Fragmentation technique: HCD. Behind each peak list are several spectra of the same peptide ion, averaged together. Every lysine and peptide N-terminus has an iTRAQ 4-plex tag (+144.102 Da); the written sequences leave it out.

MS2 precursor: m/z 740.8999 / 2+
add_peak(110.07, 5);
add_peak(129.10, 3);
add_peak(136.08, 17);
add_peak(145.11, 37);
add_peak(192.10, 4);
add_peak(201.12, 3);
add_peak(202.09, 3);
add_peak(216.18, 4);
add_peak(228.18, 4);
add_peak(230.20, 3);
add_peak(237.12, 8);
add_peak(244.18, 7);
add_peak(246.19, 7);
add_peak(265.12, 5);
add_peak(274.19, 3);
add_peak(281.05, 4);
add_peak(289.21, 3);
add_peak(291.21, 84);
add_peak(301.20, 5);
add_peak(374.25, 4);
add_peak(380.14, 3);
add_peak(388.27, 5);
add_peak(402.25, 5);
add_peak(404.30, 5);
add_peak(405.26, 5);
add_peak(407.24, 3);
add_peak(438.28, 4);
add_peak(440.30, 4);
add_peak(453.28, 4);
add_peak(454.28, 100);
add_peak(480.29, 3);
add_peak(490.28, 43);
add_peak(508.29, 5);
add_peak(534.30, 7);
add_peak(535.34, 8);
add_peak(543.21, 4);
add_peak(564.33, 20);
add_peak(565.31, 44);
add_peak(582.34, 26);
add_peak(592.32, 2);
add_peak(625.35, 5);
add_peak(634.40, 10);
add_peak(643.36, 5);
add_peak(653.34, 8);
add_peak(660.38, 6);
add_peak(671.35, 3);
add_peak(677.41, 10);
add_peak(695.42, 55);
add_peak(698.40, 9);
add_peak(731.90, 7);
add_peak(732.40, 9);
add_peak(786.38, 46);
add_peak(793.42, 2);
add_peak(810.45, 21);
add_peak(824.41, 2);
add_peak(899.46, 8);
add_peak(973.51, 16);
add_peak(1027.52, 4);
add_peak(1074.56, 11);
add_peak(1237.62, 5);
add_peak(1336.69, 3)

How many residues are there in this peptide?
A total of 9 residues.

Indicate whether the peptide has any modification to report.
No, there is none to report.

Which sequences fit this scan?
  VYTYDIQYK, probability 99%

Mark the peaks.
454.28 y2; 291.21 y1; 695.42 y4; 786.38 b5; 565.31 y3-NH3; 490.28 b3-H2O; 145.11 intact tag; 582.34 y3; 810.45 y5; 564.33 y3-H2O; 136.08 Y immonium; 973.51 y6; 1074.56 y7; 677.41 y4-H2O; 732.40 prec-H2O++ isotope; 899.46 b6; 237.12 int. YT-CO; 653.34 b4-H2O; 244.18 b1; 731.90 prec-H2O++; 643.36 a4; 508.29 b3; 1237.62 y8; 265.12 int. YT; 216.18 a1; 1027.52 b7; 543.21 int. YTYD; 671.35 b4; 380.14 int. TYD; 274.19 y1-NH3; 480.29 a3; 407.24 b2; 793.42 y5-NH3

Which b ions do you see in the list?
b1, b2, b3, b4, b5, b6 and b7.